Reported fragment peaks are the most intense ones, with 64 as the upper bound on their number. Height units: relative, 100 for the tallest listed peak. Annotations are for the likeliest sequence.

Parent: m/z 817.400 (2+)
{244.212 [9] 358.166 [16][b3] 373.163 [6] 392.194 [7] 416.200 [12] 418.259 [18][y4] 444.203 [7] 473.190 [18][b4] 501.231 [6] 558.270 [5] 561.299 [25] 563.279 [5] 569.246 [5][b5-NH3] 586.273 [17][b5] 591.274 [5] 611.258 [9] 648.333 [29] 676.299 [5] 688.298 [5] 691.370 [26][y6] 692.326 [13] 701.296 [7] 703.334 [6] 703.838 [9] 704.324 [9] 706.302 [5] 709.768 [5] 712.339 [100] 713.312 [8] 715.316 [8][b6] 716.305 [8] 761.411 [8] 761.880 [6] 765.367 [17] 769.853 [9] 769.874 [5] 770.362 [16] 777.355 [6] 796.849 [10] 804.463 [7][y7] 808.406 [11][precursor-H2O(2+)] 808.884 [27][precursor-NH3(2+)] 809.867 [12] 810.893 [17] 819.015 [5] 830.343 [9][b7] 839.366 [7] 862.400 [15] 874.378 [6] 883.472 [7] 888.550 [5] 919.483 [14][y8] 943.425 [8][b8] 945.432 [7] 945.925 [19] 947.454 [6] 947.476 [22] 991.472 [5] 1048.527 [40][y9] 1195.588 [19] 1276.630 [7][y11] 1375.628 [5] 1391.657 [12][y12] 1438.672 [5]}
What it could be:
#1 NKDDIEDIC(+57.02)ISAIK - confident
Elemental formula: C68H116N18O26S
Monoisotopic mass: 1632.8029 Da
Intensity explained: 31%
Backbone bonds with an ion: 8 of 13
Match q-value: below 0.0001

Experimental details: Conditions of this sample: organism: Macaca fascicularis; material: sperm. The peptides come from proteins digested with trypsin. Which instrument? timsTOF Pro.